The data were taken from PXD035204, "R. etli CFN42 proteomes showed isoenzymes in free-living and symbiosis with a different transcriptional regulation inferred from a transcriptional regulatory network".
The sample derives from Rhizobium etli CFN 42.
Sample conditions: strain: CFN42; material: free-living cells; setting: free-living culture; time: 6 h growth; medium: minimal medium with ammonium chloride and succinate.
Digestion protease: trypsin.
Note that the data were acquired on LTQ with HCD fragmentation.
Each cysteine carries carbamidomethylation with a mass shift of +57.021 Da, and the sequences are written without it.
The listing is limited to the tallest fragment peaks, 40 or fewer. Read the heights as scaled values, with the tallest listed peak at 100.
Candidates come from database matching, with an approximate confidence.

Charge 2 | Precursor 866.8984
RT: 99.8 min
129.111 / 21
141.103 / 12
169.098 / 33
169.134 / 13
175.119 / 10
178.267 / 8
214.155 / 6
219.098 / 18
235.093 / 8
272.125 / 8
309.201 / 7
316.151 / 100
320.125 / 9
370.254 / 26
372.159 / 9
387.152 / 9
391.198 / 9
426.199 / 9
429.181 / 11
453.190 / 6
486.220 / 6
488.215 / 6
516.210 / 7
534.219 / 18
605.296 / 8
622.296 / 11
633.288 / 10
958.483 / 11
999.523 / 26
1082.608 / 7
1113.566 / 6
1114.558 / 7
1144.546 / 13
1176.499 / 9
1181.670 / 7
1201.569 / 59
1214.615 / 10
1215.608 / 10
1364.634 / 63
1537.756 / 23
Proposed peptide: ALGGESEDTSTAGLQPAE (60%)
Ions assigned:
214.155,a3
219.098,y2
316.151,y3
426.199,y4-18
1176.499,b13